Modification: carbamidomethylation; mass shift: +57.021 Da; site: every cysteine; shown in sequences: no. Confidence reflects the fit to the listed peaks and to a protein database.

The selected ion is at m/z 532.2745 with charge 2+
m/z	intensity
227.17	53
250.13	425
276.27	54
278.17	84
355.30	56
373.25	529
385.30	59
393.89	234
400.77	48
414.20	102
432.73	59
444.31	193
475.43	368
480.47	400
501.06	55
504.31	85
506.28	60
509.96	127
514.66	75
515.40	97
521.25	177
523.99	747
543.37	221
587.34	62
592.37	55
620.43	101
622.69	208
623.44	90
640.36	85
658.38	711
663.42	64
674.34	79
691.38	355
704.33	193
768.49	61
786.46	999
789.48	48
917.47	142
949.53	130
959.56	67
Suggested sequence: NYKDVAPEK [very strong, 99%]
PTMs: none | Calculated mass: 1062.5346 Da | Backbone bonds with an ion: 8 of 8 | Measured neutral mass: 1062.534 Da
Assignments:
- a2+, 250.13
- y2+, 276.27
- b2+, 278.17
- y3-H2O+, 355.30
- y3+, 373.25
- y7++, 393.89
- y4+, 444.31
- y8++, 475.43
- b4-NH3+, 504.31
- b4+, 521.25
- y5+, 543.37
- a5+, 592.37
- b5+, 620.43
- y6-H2O+, 640.36
- y6+, 658.38
- a6+, 663.42
- b6-NH3+, 674.34
- b6+, 691.38
- y7-H2O+, 768.49
- y7+, 786.46
- b8+, 917.47
- y8+, 949.53

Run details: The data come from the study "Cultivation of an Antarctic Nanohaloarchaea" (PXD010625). Experimental condition: run type: fraction series; organism: Candidatus Nanohaloarchaeum antarcticus with Halorubrum lacusprofundi (enrichment co-culture); material: cells (whole cell protein extract); extract: SDS-PAGE gel slice, in-gel trypsin digest; fraction: gel slice 52-95 kDa. Digestion enzyme: trypsin. The measurements were made on Orbitrap Fusion Lumos. Low-resolution MS/MS; allow 0.5 m/z on fragment masses.